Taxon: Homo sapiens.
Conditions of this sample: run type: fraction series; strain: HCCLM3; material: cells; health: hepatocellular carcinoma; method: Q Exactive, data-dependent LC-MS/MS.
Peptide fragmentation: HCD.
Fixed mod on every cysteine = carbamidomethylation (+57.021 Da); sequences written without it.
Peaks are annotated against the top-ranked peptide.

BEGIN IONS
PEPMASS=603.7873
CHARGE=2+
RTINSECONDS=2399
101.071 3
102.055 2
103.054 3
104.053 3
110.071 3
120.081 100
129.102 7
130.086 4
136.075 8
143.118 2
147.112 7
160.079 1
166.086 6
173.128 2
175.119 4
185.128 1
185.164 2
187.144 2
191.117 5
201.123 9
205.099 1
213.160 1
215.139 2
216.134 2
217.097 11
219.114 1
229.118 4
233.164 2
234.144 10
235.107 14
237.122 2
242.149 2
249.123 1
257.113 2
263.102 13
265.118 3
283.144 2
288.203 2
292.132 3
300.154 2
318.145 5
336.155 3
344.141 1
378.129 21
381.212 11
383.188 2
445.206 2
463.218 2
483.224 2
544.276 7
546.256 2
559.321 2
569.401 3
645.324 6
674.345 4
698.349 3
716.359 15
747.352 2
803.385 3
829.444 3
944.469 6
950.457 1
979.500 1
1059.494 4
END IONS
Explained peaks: 147.112 [y1 +K], 234.144 [y2 +S], 381.212 [y3 +F], 544.276 [y4 +Y], 645.324 [y5 +T], 716.359 [y6 +A], 829.444 [y7 +I], 944.469 [y8 +D], 1059.494 [y9 +D], 263.102 [b2 +FD], 378.129 [b3 +D], 129.102 [y1-H2O], 130.086 [y1-NH3], 216.134 [y2-H2O], 698.349 [y6-H2O], 235.107 [a2], 185.128 [internal IA], 201.123 [internal DI-CO], 229.118 [internal DI], 237.122 [internal TY-CO], 265.118 [internal TY], 300.154 [internal DIA], 318.145 [internal ATY-H2O], 336.155 [internal ATY], 483.224 [internal ATYF], 120.081 [imm F], 136.075 [imm Y]
Peptide: FDDIATYFSK
Match probability: 0.99
Also possible: none
Calculated monoisotopic mass: 1205.5605 Da | Matched intensity: 74% | Neutral mass: 1205.560 Da